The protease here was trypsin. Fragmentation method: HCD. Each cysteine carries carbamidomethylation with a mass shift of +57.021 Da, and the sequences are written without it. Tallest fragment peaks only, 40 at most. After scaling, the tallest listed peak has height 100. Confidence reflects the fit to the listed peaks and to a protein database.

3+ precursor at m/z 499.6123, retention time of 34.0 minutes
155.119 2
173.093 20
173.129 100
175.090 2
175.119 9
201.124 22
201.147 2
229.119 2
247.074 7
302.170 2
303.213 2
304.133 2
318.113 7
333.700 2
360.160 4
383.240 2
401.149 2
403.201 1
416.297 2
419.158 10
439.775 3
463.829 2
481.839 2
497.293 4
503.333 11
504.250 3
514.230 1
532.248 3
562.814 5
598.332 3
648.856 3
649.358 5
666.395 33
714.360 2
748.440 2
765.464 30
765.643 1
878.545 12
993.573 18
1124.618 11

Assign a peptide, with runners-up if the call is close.
TVTAMDIVYSLKR
P(correct): 99%

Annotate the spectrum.
- 175.119: y1
- 303.213: y2
- 416.297: y3
- 503.333: y4
- 666.395: y5
- 333.700: y5++
- 765.464: y6
- 383.240: y6++
- 878.545: y7
- 439.775: y7++
- 993.573: y8
- 497.293: y8++
- 1124.618: y9
- 562.814: y9++
- 598.332: y10++
- 648.856: y11++
- 201.124: b2
- 302.170: b3
- 504.250: b5
- 649.358: y5-NH3
- 748.440: y6-NH3
- 714.360: b7-H2O
- 173.129: a2
- 173.093: int TA
- 229.119: int DI
- 247.074: int MD
- 304.133: int TAM
- 318.113: int AMD
- 360.160: int MDI
- 403.201: int VTAM
- 419.158: int TAMD

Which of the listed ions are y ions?
y1, y2, y3, y4, y5, y6, y7, y8, y9, y10 and y11.

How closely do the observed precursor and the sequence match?
Error +5.5 ppm vs. calculated m/z 499.6096.

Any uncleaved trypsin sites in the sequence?
Yes, 1; the enzyme did not cut after K12.

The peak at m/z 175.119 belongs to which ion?
It is y1 at m/z 175.119: the last residue (R), charge 1+.